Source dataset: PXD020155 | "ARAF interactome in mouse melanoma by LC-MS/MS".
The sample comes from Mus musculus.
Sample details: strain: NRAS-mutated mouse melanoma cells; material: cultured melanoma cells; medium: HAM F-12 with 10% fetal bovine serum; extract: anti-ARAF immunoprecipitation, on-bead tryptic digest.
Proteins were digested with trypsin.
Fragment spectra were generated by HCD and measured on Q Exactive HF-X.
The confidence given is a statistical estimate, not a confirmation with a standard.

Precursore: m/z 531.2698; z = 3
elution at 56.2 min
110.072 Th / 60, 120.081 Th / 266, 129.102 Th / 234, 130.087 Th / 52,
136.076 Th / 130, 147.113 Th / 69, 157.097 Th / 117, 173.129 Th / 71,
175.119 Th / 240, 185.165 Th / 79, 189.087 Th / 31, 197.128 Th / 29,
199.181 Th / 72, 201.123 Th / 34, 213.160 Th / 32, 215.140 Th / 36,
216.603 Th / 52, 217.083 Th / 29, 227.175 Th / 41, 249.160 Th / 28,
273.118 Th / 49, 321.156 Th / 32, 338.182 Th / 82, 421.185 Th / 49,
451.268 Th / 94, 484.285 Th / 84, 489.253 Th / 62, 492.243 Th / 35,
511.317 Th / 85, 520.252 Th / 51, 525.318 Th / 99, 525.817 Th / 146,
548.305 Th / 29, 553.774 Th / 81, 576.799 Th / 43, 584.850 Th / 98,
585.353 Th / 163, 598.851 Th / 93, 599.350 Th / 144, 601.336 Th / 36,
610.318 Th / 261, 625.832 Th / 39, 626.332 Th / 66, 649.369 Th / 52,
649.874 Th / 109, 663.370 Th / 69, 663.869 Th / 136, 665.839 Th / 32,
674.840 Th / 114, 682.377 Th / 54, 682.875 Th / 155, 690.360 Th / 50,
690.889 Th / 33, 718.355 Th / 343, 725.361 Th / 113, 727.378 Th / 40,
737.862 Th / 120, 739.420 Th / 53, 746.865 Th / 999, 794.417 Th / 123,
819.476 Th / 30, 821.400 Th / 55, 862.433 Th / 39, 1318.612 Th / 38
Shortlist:
1. VGSEIERMGLVMDR	99%
Modified residues: none
Theoretical neutral mass: 1590.7858 Da
Precursor error: +1.1 ppm
Matched intensity: 47%
Cleavages seen: 11 of 13
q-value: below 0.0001
Order not fixed by the main ion series: G9-L10, M12-D13
Assignments:
y1	175.119
y3	421.185
y4	520.252
y6	690.360
y7	821.400
y8^2	489.253
y9^2	553.774
y10^2	610.318
y11^2	674.840
y12^2	718.355
y13^2	746.865
b2	157.097
y2-NH3	273.118
y11-H2O^2	665.839
y13-H2O^2	737.862
a2	129.102
internal LV-CO	185.165
internal SE-CO	189.087
internal LV	213.160
internal SE	217.083